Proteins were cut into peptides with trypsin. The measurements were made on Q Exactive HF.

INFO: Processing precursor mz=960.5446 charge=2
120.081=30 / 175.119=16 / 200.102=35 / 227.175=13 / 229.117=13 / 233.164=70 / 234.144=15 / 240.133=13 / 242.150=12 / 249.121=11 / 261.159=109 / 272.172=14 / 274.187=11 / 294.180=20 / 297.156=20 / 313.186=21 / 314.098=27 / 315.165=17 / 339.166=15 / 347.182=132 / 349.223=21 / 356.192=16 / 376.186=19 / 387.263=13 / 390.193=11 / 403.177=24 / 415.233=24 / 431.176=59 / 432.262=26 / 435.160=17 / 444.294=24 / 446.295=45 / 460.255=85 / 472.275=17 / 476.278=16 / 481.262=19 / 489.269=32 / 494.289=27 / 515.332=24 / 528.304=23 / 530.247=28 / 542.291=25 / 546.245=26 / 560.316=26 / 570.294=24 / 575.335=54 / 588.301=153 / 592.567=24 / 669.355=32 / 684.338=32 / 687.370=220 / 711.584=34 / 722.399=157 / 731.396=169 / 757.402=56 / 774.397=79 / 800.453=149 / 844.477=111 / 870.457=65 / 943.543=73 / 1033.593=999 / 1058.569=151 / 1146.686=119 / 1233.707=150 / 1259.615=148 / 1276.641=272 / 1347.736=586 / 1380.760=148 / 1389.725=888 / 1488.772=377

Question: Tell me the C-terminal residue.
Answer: Lysine [K].

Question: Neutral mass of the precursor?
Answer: 1919.075 Da, obtained as 2 × (m/z − 1.00728).

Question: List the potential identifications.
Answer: LFAQINSLPTLFEVISK
How sure: 99%

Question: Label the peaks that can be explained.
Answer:
- 120.081: immonium F
- 200.102: internal AQ
- 229.117: internal EV
- 233.164: a2
- 234.144: y2
- 242.150: internal QI
- 261.159: b2
- 297.156: internal INS-H2O
- 313.186: internal AQI
- 315.165: internal INS
- 356.192: internal QIN
- 376.186: internal FEV
- 432.262: a4
- 446.295: y4
- 460.255: b4
- 489.269: internal LFEV
- 575.335: y5
- 588.301: internal PTLFE
- 687.370: b6
- 722.399: y6
- 757.402: b7-NH3
- 870.457: b8-NH3
- 1033.593: y9
- 1146.686: y10
- 1233.707: y11
- 1347.736: y12

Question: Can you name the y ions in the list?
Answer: y2, y4, y5, y6, y9, y10, y11 and y12.

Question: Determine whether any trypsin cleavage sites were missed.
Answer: Missed cleavages: none.

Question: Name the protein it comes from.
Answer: Alfin N-terminal domain-containing protein (PPAR00522_LOCUS1895, A0A7S0YAB0, Polytomella parva), residues 116 to 132.

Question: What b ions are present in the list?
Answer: b2, b4 and b6.